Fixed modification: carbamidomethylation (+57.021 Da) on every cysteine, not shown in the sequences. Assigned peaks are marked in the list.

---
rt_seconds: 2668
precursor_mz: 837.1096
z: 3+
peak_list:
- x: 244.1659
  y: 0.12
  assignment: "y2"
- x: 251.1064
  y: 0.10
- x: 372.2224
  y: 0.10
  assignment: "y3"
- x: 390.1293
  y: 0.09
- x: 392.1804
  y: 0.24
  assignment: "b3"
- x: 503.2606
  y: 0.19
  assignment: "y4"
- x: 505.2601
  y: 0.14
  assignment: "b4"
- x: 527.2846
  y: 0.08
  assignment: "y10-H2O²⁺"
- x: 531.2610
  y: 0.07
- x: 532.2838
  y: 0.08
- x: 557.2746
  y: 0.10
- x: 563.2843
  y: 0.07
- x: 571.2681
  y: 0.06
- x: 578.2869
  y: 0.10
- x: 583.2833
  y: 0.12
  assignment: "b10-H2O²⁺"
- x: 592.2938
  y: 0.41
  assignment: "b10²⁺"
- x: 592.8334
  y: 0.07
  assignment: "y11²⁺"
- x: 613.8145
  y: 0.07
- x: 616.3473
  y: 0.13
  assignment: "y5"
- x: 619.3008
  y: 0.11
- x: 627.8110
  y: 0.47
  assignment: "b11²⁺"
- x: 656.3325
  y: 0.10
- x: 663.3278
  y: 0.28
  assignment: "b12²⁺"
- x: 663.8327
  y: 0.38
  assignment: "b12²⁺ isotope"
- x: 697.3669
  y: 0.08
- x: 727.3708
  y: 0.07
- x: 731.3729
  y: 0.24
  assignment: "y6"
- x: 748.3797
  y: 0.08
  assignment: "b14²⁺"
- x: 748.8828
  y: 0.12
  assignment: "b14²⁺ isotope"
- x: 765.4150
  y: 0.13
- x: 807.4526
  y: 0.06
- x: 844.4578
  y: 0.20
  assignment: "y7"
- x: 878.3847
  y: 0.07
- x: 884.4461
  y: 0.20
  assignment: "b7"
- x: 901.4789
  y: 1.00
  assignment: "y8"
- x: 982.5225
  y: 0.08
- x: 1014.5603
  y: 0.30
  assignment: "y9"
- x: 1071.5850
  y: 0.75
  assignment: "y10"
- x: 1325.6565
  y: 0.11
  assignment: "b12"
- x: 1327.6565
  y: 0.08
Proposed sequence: EVYLIHEPMAAAIGIGIDIMQPK
Match confidence: fair
Not ruled out: EVYLIHEPMAAAIGIGLDIMQPK [speculative]
Leucine and isoleucine cannot be told apart here.

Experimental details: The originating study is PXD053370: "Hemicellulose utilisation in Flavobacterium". Species: Flavobacterium sp. F52. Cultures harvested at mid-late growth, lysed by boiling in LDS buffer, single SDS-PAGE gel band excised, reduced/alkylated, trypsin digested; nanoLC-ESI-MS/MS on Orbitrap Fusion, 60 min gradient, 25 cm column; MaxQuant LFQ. Protease: trypsin. The mass spectrometer used for acquisition was Orbitrap Fusion.